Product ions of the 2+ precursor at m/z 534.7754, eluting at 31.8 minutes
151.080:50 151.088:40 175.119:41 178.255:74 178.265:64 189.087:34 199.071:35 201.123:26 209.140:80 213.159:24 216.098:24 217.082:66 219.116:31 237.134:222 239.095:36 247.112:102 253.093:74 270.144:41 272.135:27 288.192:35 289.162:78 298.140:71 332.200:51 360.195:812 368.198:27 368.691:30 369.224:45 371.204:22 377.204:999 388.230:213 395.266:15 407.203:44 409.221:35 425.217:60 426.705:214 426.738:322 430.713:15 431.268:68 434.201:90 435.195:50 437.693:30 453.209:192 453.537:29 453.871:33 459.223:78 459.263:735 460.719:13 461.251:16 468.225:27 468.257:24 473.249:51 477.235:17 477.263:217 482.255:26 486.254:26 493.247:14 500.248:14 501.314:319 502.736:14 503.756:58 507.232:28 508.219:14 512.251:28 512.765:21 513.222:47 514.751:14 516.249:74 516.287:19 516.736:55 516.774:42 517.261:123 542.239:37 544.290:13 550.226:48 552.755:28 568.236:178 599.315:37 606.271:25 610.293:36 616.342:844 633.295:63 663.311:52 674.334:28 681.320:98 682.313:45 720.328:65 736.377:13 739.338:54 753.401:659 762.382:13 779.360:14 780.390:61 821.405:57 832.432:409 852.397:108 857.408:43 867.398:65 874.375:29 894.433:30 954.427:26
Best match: SIDHEVVNR
Confidence in the match: leaning, 75%
Matched peaks: 175.119 y1+, 289.162 y2+, 388.230 y3+, 616.342 y5+, 753.401 y6+, 377.204 y6++, 201.123 b2+, 453.209 b4+, 681.320 b6+, 780.390 b7+, 894.433 b8+, 272.135 y2-NH3+, 371.204 y3-NH3+, 599.315 y5-NH3+, 736.377 y6-NH3+, 368.198 y6-H2O++, 368.691 y6-NH3++, 482.255 y8-H2O++, 298.140 b3-H2O+, 435.195 b4-H2O+, 663.311 b6-H2O+, 762.382 b7-H2O+, 425.217 a4+

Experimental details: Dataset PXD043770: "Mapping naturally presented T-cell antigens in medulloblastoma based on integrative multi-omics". Species of origin: Homo sapiens. Conditions of this sample: material: brain tumor tissue; clinical group: medulloblastoma; extract: HLA class I immunoprecipitation (W6/32). The analysis was done without digesting the sample with a protease. Instrument: Orbitrap Fusion Lumos (fragmentation by CID).